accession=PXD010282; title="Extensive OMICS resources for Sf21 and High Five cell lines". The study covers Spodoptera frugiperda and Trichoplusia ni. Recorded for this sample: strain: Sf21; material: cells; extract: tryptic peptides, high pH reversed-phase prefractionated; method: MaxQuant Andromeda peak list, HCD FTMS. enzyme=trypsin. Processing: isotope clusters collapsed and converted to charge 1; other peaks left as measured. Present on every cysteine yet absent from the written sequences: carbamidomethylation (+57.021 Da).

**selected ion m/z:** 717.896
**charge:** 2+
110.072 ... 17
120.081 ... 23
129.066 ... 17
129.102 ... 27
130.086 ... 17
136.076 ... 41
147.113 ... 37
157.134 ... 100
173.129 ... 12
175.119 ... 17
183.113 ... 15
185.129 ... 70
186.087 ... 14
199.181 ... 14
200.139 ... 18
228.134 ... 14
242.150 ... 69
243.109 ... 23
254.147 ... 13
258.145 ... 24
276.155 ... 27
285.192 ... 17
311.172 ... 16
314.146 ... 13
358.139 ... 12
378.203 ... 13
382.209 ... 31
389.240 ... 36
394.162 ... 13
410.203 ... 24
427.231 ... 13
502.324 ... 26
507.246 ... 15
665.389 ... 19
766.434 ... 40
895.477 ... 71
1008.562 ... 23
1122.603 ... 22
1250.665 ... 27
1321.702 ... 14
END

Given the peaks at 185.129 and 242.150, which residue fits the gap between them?
A difference of 57.021 is observed; it matches glycine (G), residue mass 57.021.

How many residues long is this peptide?
Residue count: 13.

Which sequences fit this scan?
IAGANIETYLLEK [99%]

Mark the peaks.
{"129.066": "AG internal", "129.102": "y(1)-H2O", "130.086": "y(1)-NH3", "136.076": "imm(Y)", "147.113": "y(1)", "157.134": "a(2)", "185.129": "b(2)", "186.087": "AN internal", "200.139": "NI-CO internal", "228.134": "NI internal", "242.150": "b(3)", "243.109": "GAN internal", "258.145": "y(2)-H2O", "276.155": "y(2)", "314.146": "AGAN internal", "378.203": "TYL internal", "389.240": "y(3)", "394.162": "ETY internal", "410.203": "b(5)-NH3", "427.231": "b(5)", "502.324": "y(4)", "507.246": "IETY internal", "665.389": "y(5)", "766.434": "y(6)", "895.477": "y(7)", "1008.562": "y(8)", "1122.603": "y(9)", "1250.665": "y(11)", "1321.702": "y(12)"}

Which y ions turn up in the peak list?
y1, y2, y3, y4, y5, y6, y7, y8, y9, y11 and y12.

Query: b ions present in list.
b2, b3 and b5.